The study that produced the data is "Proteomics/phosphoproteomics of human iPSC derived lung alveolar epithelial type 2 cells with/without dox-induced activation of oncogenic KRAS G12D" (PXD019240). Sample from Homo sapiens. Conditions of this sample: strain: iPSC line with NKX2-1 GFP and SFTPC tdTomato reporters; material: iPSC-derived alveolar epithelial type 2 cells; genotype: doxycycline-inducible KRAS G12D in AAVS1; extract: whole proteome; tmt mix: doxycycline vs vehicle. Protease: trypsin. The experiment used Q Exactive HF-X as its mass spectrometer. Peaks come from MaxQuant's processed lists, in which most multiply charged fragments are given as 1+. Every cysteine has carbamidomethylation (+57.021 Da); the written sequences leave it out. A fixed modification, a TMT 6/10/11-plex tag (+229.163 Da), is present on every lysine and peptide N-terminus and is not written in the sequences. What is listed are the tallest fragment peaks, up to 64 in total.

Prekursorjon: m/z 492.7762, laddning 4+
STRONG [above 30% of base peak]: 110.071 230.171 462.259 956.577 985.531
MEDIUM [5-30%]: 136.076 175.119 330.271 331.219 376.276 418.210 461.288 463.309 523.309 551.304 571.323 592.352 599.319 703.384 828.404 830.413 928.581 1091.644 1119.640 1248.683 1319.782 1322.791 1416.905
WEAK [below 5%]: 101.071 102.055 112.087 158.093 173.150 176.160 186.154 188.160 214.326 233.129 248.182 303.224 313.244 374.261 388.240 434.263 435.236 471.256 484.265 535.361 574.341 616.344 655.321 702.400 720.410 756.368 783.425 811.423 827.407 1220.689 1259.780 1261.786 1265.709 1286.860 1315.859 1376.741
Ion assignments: y1 +K = 376.28; y2 +S = 463.31; y3 +E = 592.35; y4 +Q = 720.41; b1 +T = 331.22; b2 +M = 462.26; b3 +H = 599.32; b4 +K = 956.58; b5 +Y = 1119.64; b6 +E = 1248.68; b7 +Q = 1376.74; y3-H2O = 574.34; y4-H2O = 702.40; y4-NH3 = 703.38; a1 = 303.22; a2 = 434.26; a3 = 571.32; a4 = 928.58; a5 = 1091.64; a6 = 1220.69; imm Q = 101.07; imm E = 102.06; imm H = 110.07; imm Y = 136.08; tag ion = 230.17
Top candidate: TMHKYEQESK
Conf.: 0.99
Mods: only the fixed ones
Molecular formula: C78[13C]12H145N18[15N]3O25S
Precursor error: +0.1 ppm
Share of listed intensity explained: 56%
Organism: Homo sapiens
Observed mass: 1967.076 Da
Residues whose order the peaks leave open: none